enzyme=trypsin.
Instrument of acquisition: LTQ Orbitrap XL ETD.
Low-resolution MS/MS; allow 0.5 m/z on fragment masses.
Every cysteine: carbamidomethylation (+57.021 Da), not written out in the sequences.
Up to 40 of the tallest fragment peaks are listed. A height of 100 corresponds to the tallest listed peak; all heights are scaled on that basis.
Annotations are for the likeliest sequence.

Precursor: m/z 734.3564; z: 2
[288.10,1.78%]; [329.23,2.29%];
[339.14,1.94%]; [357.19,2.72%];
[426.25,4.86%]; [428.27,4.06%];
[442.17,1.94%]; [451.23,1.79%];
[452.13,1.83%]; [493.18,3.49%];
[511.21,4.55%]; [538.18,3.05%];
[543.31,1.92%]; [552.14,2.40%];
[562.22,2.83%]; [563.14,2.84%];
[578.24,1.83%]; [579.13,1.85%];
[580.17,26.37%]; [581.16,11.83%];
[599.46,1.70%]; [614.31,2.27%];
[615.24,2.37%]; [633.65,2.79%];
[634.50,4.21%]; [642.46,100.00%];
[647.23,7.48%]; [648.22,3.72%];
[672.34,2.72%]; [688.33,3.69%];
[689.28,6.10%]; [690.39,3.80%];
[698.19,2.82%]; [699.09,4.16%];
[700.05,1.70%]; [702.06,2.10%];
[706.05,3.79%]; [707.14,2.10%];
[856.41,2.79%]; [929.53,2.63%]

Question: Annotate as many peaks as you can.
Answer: {"y3": 329.23, "y4": 428.27, "a5": 511.21, "y5": 543.31, "y11^2": 642.46, "y6": 672.34, "y12^2": 699.09, "y8": 929.53}

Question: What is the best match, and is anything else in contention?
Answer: ALPQEEQEDVGPR, 0.99

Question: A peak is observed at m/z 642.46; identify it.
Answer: m/z: 642.46 | Ion: y11^2 | Description: the last 11 residues (PQEEQEDVGPR), charge 2+

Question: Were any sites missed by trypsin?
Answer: Missed sites: 0.

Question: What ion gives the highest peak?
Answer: What appears at m/z 642.46 is y11^2, namely the last 11 residues (PQEEQEDVGPR), charge 2+.

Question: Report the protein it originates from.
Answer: Putative microtubule-associated protein (C4B63_14g246, A0A2V2VNZ1), residues 1570 to 1582 (not unique: other genes encoding it, 8).